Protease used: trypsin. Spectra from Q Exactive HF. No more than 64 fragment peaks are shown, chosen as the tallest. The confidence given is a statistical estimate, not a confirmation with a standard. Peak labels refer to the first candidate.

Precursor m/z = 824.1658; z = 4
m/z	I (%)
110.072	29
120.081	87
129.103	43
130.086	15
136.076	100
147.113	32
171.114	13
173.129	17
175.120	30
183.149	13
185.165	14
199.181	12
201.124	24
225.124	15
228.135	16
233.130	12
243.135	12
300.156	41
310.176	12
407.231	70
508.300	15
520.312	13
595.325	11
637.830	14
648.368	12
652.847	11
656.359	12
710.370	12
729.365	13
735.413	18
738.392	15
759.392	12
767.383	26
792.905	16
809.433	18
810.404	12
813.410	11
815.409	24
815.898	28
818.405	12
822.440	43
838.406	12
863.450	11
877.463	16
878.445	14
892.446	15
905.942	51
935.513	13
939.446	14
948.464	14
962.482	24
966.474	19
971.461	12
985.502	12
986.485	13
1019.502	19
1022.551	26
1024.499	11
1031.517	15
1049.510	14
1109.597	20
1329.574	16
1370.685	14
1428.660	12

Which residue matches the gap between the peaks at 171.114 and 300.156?
With a residue mass of 129.043, glutamate (E) matches the gap of 129.042.

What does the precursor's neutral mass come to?
In daltons, 3292.634, from (m/z − 1.00728) × 4.

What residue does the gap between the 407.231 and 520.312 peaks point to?
The gap equals 113.081 and corresponds to leucine or isoleucine (L/I), which has a residue mass of 113.084.

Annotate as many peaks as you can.
ion	m/z
y1 +K	147.113
y2 +Y	310.176
y3 +P	407.231
y4 +L	520.312
y6 +GA	648.368
y7 +S	735.413
y8 +S	822.440
y9 +L	935.513
y10 +S	1022.551
y11 +S	1109.597
y13 +NF	1370.685
b2 +LG	171.114
b3 +E	300.156
b6 +KDL	656.359
b11 2+	595.325
b12 2+ +D	652.847
b14 2+ +ND	767.383
b16 2+ +NY	905.942
b17 2+ +L	962.482
b18 2+ +N	1019.502
y1-H2O	129.103
y1-NH3	130.086
y18-H2O 2+	986.485
b15-H2O 2+	815.409
b15-NH3 2+	815.898
int(SL-CO)	173.129
int(SL)	201.124
int(LN)	228.135
immonium H	110.072
immonium F	120.081
immonium Y	136.076

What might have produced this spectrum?
  LGEKDLPHSVIDNDNYLNFSSLSSGALPYK (very high)

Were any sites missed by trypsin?
1, C-terminal to K4.

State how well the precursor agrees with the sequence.
Since the calculated m/z is 824.1636, the error works out to +2.7 ppm.

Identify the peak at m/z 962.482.
The peak at m/z 962.482 is assigned to b17 2+, which represents the first 17 residues (LGEKDLPHSVIDNDNYL), charge 2+.